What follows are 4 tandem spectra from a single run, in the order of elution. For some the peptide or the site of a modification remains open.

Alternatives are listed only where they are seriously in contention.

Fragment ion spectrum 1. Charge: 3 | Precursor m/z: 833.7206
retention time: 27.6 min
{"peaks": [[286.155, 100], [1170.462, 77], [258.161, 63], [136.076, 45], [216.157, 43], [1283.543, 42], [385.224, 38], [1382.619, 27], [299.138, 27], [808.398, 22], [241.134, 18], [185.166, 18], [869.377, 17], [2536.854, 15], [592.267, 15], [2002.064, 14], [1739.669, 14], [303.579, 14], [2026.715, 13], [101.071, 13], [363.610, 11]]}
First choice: none found

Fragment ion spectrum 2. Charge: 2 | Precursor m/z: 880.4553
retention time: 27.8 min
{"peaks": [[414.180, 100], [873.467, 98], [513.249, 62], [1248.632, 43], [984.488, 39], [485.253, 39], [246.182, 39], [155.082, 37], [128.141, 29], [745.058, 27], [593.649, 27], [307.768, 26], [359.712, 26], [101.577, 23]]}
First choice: PGMQVVFQPSGVTGEVK [90%]
What each peak is: 414.180 [b4], 873.467 [y9], 513.249 [b5], 984.488 [b9], 485.253 [a5], 246.182 [y2], 155.082 [b2]

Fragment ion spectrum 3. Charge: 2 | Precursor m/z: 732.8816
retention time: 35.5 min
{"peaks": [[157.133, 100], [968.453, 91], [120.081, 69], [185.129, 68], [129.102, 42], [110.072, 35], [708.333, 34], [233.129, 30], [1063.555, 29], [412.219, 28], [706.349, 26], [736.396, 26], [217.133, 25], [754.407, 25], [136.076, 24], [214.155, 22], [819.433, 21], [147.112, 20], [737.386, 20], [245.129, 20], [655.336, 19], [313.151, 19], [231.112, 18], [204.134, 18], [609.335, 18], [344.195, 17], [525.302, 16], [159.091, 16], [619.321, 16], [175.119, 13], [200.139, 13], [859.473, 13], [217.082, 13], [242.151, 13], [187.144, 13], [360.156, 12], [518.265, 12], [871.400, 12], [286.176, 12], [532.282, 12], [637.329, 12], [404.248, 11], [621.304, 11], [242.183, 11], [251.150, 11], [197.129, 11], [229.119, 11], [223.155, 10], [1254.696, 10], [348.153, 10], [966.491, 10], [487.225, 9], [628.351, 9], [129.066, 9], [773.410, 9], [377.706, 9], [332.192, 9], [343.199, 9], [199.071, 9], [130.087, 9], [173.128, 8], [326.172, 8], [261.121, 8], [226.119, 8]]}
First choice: ALTDPFLSTWQGK as its M+1 isotope [99%]
What each peak is: 157.133 [a2], 120.081 [Imm-F], 185.129 [b2], 129.102 [y1-18], 1063.555 [y9], 706.349 [y6], 819.433 [y7], 147.112 [y1], 204.134 [y2], 159.091 [Imm-W], 619.321 [y5], 360.156 [internal DPF], 518.265 [y4], 286.176 [b3], 532.282 [y9^2], 332.192 [y3], 130.087 [y1-17]

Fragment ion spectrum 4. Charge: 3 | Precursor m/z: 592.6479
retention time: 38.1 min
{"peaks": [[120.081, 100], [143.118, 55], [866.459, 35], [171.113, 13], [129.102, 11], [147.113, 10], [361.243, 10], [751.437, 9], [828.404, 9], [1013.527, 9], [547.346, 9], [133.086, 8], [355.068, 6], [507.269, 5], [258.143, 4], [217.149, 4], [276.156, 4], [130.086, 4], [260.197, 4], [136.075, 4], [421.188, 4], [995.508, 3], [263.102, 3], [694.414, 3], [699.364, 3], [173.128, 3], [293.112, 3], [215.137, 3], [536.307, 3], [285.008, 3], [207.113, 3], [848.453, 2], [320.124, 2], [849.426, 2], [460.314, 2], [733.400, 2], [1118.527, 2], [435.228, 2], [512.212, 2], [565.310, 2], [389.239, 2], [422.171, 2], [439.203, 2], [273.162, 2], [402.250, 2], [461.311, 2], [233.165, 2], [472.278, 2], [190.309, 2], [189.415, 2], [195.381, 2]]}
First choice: KTEIFNTIEYFLEK as its M+1 isotope [98%]
What each peak is: 120.081 [Imm-F], 129.102 [y1-18], 147.113 [y1], 828.404 [y6], 258.143 [y2-18], 276.156 [y2], 130.086 [y1-17], 136.075 [Imm-Y], 699.364 [y5], 536.307 [y4], 733.400 [b6], 389.239 [y3], 472.278 [b4]

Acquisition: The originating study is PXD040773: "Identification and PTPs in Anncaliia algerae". Material from Anncaliia algerae was analysed. Experimental condition: material: purified polar tubes from germinated spores; extract: sequential extract: 2.5% SDS, then 2.5% SDS with 100 mM DTT. The enzyme used for digestion was trypsin. Mass spectrometer: Q Exactive HF. Fragmentation method: HCD.